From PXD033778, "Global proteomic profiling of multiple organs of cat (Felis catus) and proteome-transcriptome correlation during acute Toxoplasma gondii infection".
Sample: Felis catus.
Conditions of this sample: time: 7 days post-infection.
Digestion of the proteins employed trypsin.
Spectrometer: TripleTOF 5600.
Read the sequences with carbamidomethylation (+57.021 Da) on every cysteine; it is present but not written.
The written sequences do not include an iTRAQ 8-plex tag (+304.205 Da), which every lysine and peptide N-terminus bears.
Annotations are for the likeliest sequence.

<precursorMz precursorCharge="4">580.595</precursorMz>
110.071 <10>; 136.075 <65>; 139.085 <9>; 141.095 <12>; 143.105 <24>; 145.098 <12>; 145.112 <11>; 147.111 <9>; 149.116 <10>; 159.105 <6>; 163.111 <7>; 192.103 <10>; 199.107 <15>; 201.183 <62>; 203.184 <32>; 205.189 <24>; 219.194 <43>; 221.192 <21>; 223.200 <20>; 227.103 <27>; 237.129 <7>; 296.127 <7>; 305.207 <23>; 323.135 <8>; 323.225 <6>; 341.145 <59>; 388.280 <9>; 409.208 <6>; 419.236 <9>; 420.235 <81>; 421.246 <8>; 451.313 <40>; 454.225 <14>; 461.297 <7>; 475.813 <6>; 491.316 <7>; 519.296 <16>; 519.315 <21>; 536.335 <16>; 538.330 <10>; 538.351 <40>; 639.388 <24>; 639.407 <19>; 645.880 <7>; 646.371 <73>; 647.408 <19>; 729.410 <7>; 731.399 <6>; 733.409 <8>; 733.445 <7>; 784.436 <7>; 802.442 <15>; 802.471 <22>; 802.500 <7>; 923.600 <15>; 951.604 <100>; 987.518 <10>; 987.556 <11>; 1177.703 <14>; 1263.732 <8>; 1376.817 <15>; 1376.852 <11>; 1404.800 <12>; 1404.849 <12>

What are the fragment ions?
136.075: imm. Y; 199.107: PE-CO internal; 227.103: PE internal; 323.135: PEN-H2O internal; 341.145: PEN internal; 420.235: b1; 451.313: y1; 491.316: a2; 519.315: b2; 538.351: y2; 639.407: y3; 646.371: b6^2+; 784.436: y4-H2O; 802.471: y4; 923.600: a3; 951.604: b3; 1177.703: b5; 1404.849: b7

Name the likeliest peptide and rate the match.
1. DVKPENLLYTSK: near certain, 99%

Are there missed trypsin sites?
Count: 0.

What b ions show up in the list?
b1, b2, b3, b5, b6 and b7.